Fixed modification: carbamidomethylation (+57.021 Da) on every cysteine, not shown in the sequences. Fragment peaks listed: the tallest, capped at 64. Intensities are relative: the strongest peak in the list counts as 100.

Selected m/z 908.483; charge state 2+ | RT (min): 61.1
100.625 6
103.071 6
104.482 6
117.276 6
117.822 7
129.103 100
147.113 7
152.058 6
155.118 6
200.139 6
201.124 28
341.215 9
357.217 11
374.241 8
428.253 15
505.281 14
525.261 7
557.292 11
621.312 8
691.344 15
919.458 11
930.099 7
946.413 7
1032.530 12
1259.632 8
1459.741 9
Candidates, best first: {"DLKAENLLLDADMNIK": "99%"}
Molecular formula: C78H134N20O27S
Calculated monoisotopic mass: 1814.9448 Da
Intensity explained: 74%
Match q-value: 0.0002
Residues the ladder does not order: D1-K3, N6-L7, L9-D10, A11-D12, N14-I15
Assigned peaks: {"y1+": 147.11, "y3+": 374.24, "y4+": 505.28, "y6+": 691.34, "y8+": 919.46, "y9+": 1032.53, "y13+": 1459.74, "b3+": 357.22, "b4+": 428.25, "b5+": 557.29, "y1-H2O+": 129.10, "a2+": 201.12, "internal KA": 200.14}

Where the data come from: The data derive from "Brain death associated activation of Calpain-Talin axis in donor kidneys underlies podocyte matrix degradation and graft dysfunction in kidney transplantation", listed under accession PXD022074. Material from Homo sapiens was analysed. Recorded for this sample: run type: fraction series; material: kidney cortex biopsy, pooled; fraction: gel slice 09. The proteins underwent trypsin digestion. The instrument was Q Exactive HF.